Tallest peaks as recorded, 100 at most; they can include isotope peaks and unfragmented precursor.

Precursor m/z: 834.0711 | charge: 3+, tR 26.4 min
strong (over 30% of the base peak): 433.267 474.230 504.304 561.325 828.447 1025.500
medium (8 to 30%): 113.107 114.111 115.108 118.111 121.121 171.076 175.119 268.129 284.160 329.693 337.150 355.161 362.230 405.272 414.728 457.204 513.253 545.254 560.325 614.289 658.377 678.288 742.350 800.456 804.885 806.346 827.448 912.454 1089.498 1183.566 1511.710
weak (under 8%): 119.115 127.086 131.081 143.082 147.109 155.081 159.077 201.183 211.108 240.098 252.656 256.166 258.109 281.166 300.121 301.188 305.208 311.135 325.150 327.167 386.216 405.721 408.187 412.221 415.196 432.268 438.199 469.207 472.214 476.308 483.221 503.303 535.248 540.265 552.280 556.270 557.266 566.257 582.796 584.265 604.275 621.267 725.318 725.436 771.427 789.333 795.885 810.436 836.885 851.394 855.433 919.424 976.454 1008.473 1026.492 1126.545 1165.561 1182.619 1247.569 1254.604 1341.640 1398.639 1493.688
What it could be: {"[+304.2054]-GAAGPP[+15.9949]GPP[+15.9949]GSAGTP[+15.9949]GLQGM[+15.9949]P[+15.9949]GER": "70%"}
Observed mass: 2499.191 Da
Identified fragments: y1 at 175.119; y4 at 474.230; y5 at 621.267; y5²⁺ at 311.135; y6 at 678.288; y7 at 806.346; y8 at 919.424; y9 at 976.454; y10 at 1089.498; y10²⁺ at 545.254; y12 at 1247.569; y17²⁺ at 836.885; b1 at 362.230; b2 at 433.267; b3 at 504.304; b4 at 561.325; b5 at 658.377; b6 at 771.427; b7 at 828.447; b11 at 1182.619; y4-NH3 at 457.204; y5-CH4SO at 557.266; y6-CH4SO at 614.289; y7-CH4SO at 742.350; y7-NH3 at 789.333; y8-CH4SO at 855.433; y9-CH4SO at 912.454; y10-CH4SO at 1025.500; y10-CH4SO²⁺ at 513.253; y11-CH4SO at 1126.545; y12-CH4SO at 1183.566; y13-CH4SO at 1254.604; y14-CH4SO at 1341.640; y16-CH4SO at 1511.710; y17-CH4SO²⁺ at 804.885; b7-H2O at 810.436; a2 at 405.272; a3 at 476.308; a7 at 800.456; internal-GP-CO at 127.086; internal-SA-CO at 131.081; internal-AA at 143.082; internal-GP at 155.081; internal-SA at 159.077; internal-P[+15.9949]G at 171.076; internal-PP[+15.9949] at 211.108; internal-P[+15.9949]GS-H2O at 240.098; internal-P[+15.9949]GS at 258.109; internal-GPP[+15.9949] at 268.129; internal-P[+15.9949]GL at 284.160; internal-P[+15.9949]GE at 300.121; internal-GPP[+15.9949]G at 325.150; internal-PP[+15.9949]GS at 355.161; internal-P[+15.9949]GLQ at 412.221; internal-P[+15.9949]GPP[+15.9949]G at 438.199; internal-PP[+15.9949]GSAG at 483.221; internal-PP[+15.9949]GPP[+15.9949]G at 535.248; tag reporter at 113.107; tag reporter at 114.111; tag reporter at 115.108; tag reporter at 118.111; tag reporter at 119.115; tag reporter at 121.121

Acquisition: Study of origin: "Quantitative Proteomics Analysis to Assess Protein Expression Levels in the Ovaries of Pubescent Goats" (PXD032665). This one is from Capra hircus. Conditions of this sample: strain: Anhui white goat; material: ovary; itraq mix: prepubertal and pubertal ovaries. The proteins underwent trypsin digestion. The data come from Q Exactive HF.